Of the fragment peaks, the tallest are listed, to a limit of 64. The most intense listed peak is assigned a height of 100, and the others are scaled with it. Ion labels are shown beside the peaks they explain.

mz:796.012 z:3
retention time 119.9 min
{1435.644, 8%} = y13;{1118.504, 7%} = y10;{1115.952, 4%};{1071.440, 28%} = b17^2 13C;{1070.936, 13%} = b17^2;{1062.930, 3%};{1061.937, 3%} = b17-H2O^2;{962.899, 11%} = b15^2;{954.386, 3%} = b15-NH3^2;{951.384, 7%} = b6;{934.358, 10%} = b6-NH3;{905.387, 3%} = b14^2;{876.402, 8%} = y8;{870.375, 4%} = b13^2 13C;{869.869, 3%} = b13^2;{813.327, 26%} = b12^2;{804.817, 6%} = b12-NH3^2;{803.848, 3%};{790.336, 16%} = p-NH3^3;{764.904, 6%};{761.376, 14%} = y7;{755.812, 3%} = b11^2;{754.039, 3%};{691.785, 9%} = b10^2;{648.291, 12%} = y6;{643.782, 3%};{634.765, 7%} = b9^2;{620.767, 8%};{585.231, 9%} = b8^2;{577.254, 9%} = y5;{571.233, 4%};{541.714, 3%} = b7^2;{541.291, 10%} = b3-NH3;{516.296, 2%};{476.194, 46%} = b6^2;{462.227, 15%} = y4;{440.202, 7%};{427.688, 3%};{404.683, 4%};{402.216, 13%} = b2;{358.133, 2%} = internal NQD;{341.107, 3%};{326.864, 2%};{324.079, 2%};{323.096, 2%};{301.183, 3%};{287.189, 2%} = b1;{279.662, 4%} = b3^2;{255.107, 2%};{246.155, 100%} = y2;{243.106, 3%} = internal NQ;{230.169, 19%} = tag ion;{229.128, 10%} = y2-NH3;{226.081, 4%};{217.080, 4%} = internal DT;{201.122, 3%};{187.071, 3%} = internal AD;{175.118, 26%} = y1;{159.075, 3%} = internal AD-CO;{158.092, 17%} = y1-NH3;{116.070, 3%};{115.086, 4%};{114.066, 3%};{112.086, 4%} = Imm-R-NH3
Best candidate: (tmt)-GDRC(mmts)EDMSVNQDLADTDAR
Est. probability: 99%
Other candidates: n/a
Chemical formula: C89[13C]4H153N28[15N]O38S3; Cleavages seen: 15 of 18

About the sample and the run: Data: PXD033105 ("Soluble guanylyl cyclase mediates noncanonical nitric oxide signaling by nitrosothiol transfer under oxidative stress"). The study's record names Mus musculus and Rattus norvegicus. Protease: trypsin. Note that the instrument was Q Exactive HF.